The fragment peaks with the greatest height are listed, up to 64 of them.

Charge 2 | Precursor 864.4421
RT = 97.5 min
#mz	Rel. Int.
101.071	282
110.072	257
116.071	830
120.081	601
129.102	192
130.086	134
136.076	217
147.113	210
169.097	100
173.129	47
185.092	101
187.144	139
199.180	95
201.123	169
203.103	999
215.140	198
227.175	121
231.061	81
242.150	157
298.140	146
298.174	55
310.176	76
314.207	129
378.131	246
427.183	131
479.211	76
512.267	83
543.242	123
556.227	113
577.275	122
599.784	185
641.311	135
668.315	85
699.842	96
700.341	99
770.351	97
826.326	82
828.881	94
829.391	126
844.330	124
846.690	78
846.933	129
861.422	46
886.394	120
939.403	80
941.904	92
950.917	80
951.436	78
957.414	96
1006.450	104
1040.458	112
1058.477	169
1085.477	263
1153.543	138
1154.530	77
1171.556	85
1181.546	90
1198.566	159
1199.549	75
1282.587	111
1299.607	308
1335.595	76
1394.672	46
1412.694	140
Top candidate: LTPAEEESNSLQLLSP
Probability: 99%
Could also be: none
PTMs: none
Chemical formula: C74H122N18O29
Intensity explained: 46%
From protein: Metaxin (Mtx3, D3YTP3)
Protein positions: 297-312
Measured neutral mass: 1726.870 Da
Stretches of unproven order: L1-T2, P3-E5, S8-S10
Annotation: 203.103 is y2+; 116.071 is y1+; 1299.607 is b12+; 101.071 is Imm-Q; 215.140 is b2+; 1058.477 is b10+; 298.140 is int PAE; 1412.694 is b13+; 187.144 is a2+; 1153.543 is b11-H2O+; 641.311 is b6+; 427.183 is int PAEE; 314.207 is int LLS; 556.227 is int PAEEE; 1040.458 is b10-H2O+; 1282.587 is b12-NH3+; 185.092 is y2-H2O+; 770.351 is b7+; 1171.556 is b11+; 512.267 is b5+; 1154.530 is b11-NH3+; 298.174 is y3-H2O+; 1394.672 is b13-H2O+

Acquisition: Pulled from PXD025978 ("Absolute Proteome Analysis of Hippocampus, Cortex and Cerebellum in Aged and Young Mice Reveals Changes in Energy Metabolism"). The sample was taken from Mus musculus. Label-free total protein approach proteomics comparing young (1 month) and aged (22 month) mouse brains. Hippocampus, frontal cortex and cerebellum from five animals per age group were analysed to assess age-related changes in energy metabolism and neurotransmission proteins. Conditions of this sample: strain: C57BL/10J; extract: SDS lysate, MED FASP LysC and trypsin digest. Enzymatic digestion was performed using trypsin. MS instrument: Q Exactive HF | fragmentation: HCD.